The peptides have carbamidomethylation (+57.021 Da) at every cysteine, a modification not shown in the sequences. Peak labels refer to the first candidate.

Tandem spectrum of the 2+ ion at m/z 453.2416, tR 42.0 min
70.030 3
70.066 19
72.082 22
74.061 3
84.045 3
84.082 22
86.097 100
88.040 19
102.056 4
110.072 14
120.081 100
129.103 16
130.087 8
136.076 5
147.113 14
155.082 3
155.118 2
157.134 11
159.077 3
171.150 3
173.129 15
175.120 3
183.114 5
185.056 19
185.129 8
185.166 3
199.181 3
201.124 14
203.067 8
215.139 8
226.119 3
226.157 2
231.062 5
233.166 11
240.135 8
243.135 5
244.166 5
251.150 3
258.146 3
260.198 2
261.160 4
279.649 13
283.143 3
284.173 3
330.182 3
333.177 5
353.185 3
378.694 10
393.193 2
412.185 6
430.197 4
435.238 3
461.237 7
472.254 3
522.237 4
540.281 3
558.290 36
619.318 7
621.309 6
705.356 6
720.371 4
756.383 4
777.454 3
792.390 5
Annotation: 147.113 -> y1 +K, 333.177 -> y3 +GE, 461.237 -> y5 +GA, 558.290 -> y6 +P, 279.649 -> y6++, 705.356 -> y7 +F, 353.185 -> y7++, 792.390 -> y8 +S, 201.124 -> b2 +LS, 129.103 -> y1-H2O, 130.087 -> y1-NH3, 258.146 -> y2-H2O, 540.281 -> y6-H2O, 183.114 -> b2-H2O, 330.182 -> b3-H2O, 173.129 -> a2, 155.082 -> PG internal, 226.119 -> PGA internal, 283.143 -> PGAG internal, 412.185 -> PGAGE internal, 70.066 -> immonium P, 84.045 -> immonium E-H2O, 84.082 -> immonium K-NH3, 86.097 -> immonium L/I, 102.056 -> immonium E, 120.081 -> immonium F
Call: LSFPGAGEK
Est. probability: 0.99
Mass error: +3.5 ppm; Intensity explained: 64%; Cleavages seen: 6 of 8; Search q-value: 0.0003; Protein: Ras-related protein Rab-44 (RAB44, Q7Z6P3); Observed mass: 904.469 Da; Stretches of unproven order: G5-A6, G7-E8

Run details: Sample: Homo sapiens. Sample details: time: 1 h; method: label-free. Digestion was done with trypsin. Fragmentation used: HCD.